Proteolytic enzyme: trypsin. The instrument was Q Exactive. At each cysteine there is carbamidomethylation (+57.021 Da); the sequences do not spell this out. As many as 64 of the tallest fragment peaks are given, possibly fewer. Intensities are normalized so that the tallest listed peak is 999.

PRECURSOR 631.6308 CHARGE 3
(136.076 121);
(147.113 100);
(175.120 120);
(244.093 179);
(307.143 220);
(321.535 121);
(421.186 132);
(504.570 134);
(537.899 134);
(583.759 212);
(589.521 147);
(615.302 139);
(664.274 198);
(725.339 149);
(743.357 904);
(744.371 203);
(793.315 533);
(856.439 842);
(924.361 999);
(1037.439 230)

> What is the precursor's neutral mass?
In daltons, 1891.871, from (m/z − 1.00728) × 3.

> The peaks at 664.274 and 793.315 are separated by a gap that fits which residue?
The gap amounts to 129.041; the matching residue is glutamate (E) at residue mass 129.043.

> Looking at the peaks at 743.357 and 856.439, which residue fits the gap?
Subtraction gives 113.082, which matches the residue mass of leucine or isoleucine (L/I) (113.084).

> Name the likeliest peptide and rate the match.
KLEEDQIIMEDQNCK
Confidence: 99%

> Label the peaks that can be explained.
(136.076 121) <none>;
(147.113 100) <y1+>;
(175.120 120) <none>;
(244.093 179) <internal DQ>;
(307.143 220) <y2+>;
(321.535 121) <none>;
(421.186 132) <y3+>;
(504.570 134) <none>;
(537.899 134) <none>;
(583.759 212) <none>;
(589.521 147) <none>;
(615.302 139) <b5+>;
(664.274 198) <y5+>;
(725.339 149) <b6-H2O+>;
(743.357 904) <b6+>;
(744.371 203) <none>;
(793.315 533) <y6+>;
(856.439 842) <b7+>;
(924.361 999) <y7+>;
(1037.439 230) <y8+>

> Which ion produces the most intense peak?
The peak at m/z 924.361 comes from y7+, that is, the last 7 residues (MEDQNCK), charge 1+.

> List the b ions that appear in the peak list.
b5, b6 and b7.

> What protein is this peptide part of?
Myosin-9 (Myh9, Q8VDD5), residues 975 to 989.